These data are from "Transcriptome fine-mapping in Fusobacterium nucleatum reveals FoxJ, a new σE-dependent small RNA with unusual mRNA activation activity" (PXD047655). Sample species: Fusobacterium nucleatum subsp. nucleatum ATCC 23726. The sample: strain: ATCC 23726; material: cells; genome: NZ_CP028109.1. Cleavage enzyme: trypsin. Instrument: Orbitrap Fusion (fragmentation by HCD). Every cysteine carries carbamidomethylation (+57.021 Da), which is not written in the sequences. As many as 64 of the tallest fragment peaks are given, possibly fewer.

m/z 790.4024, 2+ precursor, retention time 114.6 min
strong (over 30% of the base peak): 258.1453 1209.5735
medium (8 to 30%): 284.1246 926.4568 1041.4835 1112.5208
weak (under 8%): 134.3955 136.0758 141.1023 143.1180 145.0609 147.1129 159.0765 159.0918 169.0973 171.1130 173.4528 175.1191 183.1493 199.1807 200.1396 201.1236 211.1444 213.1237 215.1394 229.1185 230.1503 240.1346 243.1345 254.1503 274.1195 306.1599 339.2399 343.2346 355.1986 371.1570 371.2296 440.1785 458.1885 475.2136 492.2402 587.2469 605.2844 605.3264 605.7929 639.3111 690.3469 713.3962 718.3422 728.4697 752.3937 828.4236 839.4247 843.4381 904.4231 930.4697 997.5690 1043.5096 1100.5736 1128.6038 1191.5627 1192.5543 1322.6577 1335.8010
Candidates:
1. SGIIPADSSFLWMR: almost certain
Theoretical neutral mass: 1578.7864 Da | Matched intensity: 77% | Bonds covered: 12 of 13 | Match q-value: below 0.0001 | Observed mass: 1578.790 Da
Peak assignments: y1 175.1191, y2 306.1599, y3 492.2402, y4 605.3264, y5 752.3937, y6 839.4247, y7 926.4568, y8 1041.4835, y9 1112.5208, y10 1209.5735, y10 2+ 605.2844, y11 1322.6577, b2 145.0609, b3 258.1453, b4 371.2296, y3-NH3 475.2136, y10-H2O 1191.5627, y10-NH3 1192.5543, b3-H2O 240.1346, a3 230.1503, a4 343.2346, PA-CO internal 141.1023, GI-CO internal 143.1180, PA internal 169.0973, GI internal 171.1130, IP-CO internal 183.1493, IP internal 211.1444, PAD internal 284.1246, PADS internal 371.1570, PADSS internal 458.1885, W immonium 159.0918